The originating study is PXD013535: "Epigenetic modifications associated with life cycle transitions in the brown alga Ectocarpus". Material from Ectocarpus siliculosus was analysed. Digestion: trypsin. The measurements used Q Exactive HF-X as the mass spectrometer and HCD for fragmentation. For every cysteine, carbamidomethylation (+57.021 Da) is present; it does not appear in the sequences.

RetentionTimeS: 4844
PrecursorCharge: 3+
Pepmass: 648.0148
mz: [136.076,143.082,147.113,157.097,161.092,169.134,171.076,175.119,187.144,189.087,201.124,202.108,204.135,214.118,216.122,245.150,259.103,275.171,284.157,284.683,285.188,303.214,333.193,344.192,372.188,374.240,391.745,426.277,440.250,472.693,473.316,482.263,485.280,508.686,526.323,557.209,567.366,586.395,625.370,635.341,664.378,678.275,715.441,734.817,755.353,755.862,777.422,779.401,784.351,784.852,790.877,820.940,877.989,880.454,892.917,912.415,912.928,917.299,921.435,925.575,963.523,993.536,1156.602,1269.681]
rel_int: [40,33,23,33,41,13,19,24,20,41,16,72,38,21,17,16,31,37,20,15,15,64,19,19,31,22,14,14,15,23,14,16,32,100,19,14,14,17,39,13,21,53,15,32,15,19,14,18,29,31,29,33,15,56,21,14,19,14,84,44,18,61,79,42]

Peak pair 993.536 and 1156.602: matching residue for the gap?
That is a gap of 163.066, so it matches tyrosine (Y) (residue mass 163.063).

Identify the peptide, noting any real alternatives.
1. STLSGNILYLTDFVDKR | very high, 99%

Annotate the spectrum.
136.076 imm. Y | 161.092 a2 | 171.076 b2-H2O | 175.119 y1 | 189.087 b2 | 259.103 int SGN | 284.157 b3-H2O | 303.214 y2 | 372.188 int LSGN | 635.341 y10 2+ | 664.378 y5 | 777.422 y13 2+ | 779.401 y6 | 820.940 y14 2+ | 880.454 y7 | 993.536 y8 | 1156.602 y9 | 1269.681 y10

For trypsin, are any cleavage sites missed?
Missed cleavage count: 1; located after K16.

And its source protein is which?
Sup35, eukaryotic translation termination factor eRF3 (Sup35, D7G008), residues 243 to 259.

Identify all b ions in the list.
b2.

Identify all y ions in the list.
y1, y2, y5, y6, y7, y8, y9, y10, y13 and y14.